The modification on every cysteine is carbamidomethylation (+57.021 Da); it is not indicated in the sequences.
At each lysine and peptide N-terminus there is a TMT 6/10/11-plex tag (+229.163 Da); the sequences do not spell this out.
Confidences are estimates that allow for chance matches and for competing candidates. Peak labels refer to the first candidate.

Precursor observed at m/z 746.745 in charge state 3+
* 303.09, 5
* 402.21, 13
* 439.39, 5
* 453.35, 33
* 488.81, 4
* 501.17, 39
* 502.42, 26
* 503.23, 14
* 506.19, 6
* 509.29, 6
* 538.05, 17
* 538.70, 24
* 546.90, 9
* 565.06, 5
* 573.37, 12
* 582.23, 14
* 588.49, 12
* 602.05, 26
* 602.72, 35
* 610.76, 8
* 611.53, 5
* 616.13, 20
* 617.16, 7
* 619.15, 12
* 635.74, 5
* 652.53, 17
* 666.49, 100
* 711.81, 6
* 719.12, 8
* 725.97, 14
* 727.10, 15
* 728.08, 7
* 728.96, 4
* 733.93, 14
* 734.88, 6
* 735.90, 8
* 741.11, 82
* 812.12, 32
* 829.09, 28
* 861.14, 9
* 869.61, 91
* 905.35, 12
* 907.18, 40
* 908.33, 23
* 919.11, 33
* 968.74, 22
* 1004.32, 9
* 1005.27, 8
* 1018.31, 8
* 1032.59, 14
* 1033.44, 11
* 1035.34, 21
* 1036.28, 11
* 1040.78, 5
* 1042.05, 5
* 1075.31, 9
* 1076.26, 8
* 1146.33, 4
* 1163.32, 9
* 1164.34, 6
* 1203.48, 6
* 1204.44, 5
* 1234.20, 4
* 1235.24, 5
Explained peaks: 303.09: y2 +QR; 402.21: y3 +V; 501.17: y4 +V; 616.13: y5 +D; 907.18: y7 +YQ; 1035.34: y8 +Q; 1163.32: y9 +Q; 829.09: y14^2; 905.35: b6; 453.35: b6^2; 1004.32: b7 +V; 538.70: b8^2 +A; 1203.48: b9 +Q; 602.72: b9^2; 666.49: b10^2 +Q; 812.12: b12^2 +YQ; 869.61: b13^2 +D; 919.11: b14^2 +V; 968.74: b15^2 +V; 1032.59: b16^2 +Q; 1018.31: y8-17; 509.29: y8-18^2; 573.37: y9-18^2; 582.23: b3 or y9^2; 617.16: y5 13C; 908.33: y7 13C; 1005.27: b7 13C; 1036.28: y8 13C; 1164.34: y9 13C; 1204.44: b9 13C
Top hit: RPVPPEVAQQYQDVVQR (prob. 99%)
Modifications: only the fixed ones | Elemental formula: C96[13C]4H161N28[15N]O29 | Explained intensity: 64% | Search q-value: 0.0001 | From protein: Coiled-coil and C2 domain-containing protein 1A (Cc2d1a, Q8K1A6) | Neutral mass: 2237.213 Da | Stretches of unproven order: R1-V3, P4-E6, Y11-Q12

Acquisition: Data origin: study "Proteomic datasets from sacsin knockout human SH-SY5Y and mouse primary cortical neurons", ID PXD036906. Taxon: Mus musculus. Digestion enzyme: trypsin. Acquired with CID fragmentation. Fragments were measured at unit resolution, so match them within 0.5 m/z.